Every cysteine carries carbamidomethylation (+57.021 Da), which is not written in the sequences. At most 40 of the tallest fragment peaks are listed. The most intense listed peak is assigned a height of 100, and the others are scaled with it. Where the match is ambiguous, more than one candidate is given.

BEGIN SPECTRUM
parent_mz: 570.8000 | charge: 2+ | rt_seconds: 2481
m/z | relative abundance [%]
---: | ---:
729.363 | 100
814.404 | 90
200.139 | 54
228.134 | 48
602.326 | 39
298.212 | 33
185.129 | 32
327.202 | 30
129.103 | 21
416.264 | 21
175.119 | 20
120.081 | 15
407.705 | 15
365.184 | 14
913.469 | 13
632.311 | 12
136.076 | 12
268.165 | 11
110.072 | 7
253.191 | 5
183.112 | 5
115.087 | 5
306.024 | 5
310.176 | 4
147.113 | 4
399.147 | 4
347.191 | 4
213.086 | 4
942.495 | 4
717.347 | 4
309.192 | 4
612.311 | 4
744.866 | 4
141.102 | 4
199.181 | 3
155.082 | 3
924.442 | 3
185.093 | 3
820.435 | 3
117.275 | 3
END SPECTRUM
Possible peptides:
1. NLVPDADIQR (90%)
Modified residues: none
Molecular formula: C48H81N15O17
Theoretical neutral mass: 1139.5935 Da
Matched intensity: 52%
Bond coverage: 6 of 9
Protein: Phytanoyl-CoA dioxygenase, peroxisomal (PHYH, O14832)
Protein positions: 71-80
Species: Homo sapiens
Neutral mass: 1139.585 Da
Stretches of unproven order: N1-L2, A6-D7, I8-Q9
Explained peaks: 175.119 -> y1 | 416.264 -> y3 | 602.326 -> y5 | 717.347 -> y6 | 814.404 -> y7 | 407.705 -> y7(2+) | 913.469 -> y8 | 228.134 -> b2 | 327.202 -> b3 | 309.192 -> b3-H2O | 310.176 -> b3-NH3 | 200.139 -> a2 | 185.093 -> internal PD-CO | 213.086 -> internal PD

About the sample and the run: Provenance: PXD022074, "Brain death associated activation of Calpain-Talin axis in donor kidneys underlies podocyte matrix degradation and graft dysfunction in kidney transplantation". The material is from Homo sapiens. Sample conditions: run type: fraction series; material: kidney cortex biopsy, pooled; fraction: gel slice 17. Protease used: trypsin. The peptides were measured on Q Exactive HF.